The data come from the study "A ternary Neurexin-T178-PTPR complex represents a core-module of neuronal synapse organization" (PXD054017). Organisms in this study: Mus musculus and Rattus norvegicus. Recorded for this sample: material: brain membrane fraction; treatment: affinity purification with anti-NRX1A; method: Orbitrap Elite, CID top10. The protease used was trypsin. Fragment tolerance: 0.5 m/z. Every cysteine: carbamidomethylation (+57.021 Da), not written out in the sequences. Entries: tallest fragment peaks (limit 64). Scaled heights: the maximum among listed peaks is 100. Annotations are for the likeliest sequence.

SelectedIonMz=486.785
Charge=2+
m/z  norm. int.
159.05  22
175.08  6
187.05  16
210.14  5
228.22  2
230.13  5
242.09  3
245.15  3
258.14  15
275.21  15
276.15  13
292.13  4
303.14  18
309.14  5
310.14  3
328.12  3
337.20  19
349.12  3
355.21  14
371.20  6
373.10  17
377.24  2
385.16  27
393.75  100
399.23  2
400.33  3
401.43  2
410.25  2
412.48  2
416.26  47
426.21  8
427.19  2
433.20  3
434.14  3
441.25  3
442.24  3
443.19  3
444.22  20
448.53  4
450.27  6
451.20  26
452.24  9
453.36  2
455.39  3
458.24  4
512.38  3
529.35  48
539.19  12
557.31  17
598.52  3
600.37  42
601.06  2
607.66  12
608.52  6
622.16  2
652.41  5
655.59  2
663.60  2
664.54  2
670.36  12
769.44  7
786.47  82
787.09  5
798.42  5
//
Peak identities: 393.75 [y6^2] | 786.47 [y6] | 529.35 [y4] | 416.26 [y3] | 600.37 [y5] | 159.05 [Imm-W] | 444.22 [b4] | 303.14 [y2] | 373.10 [b3] | 557.31 [b5] | 187.05 [b2] | 355.21 [b3-H2O] | 539.19 [b5-H2O] | 670.36 [b6] | 426.21 [b4-H2O] | 769.44 [y6-NH3] | 175.08 [y1] | 798.42 [b7] | 652.41 [b6-H2O] | 512.38 [y4-NH3] | 399.23 [y3-NH3] | 427.19 [b4-H2O M+1]
Rank 1: SVWALLQR (0.99)
PTMs: none; Chemical formula: C45H73N13O11; Theoretical neutral mass: 971.5553 Da; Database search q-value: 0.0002; Observed mass: 971.555 Da; Order not fixed by the main ion series: S1-V2